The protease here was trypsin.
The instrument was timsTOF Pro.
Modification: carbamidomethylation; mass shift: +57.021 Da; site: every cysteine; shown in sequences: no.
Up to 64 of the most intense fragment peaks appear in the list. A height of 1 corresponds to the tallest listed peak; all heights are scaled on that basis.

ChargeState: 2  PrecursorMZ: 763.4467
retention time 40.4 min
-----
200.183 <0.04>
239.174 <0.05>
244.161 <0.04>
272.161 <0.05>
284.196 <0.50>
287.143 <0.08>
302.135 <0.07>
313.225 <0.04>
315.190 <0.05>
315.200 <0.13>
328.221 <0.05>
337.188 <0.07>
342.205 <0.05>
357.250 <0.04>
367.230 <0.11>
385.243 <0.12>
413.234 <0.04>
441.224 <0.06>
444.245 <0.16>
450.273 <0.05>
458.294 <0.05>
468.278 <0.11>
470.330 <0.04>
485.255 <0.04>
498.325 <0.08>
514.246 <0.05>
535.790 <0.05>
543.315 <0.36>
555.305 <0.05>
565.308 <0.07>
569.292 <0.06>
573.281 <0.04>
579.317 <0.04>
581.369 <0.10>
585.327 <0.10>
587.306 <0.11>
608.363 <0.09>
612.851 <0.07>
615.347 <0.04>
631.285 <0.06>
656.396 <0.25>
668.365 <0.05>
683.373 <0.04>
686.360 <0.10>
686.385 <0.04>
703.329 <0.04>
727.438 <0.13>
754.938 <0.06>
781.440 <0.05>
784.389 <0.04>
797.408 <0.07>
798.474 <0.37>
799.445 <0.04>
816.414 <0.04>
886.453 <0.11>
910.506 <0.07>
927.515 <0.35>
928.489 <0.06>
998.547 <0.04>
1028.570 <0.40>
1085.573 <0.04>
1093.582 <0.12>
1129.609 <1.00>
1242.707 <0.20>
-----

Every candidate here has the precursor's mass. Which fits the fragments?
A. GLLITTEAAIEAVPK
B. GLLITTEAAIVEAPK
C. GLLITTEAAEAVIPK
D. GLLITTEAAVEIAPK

Answer: B

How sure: secure, 99%
Fragment ions: 244.16 y2 | 284.20 b3 | 302.14 int(TEA) | 315.20 y3 | 328.22 int(LIT) | 342.21 int(IVE) | 444.25 y4 | 470.33 a5 | 498.33 b5 | 543.32 y5 | 565.31 y11++ | 581.37 b6-H2O | 612.85 y12-H2O++ | 656.40 y6 | 727.44 y7 | 754.94 precursor-NH3++ | 781.44 b8-H2O | 798.47 y8 | 799.45 b8 | 927.52 y9 | 1028.57 y10 | 1129.61 y11 | 1242.71 y12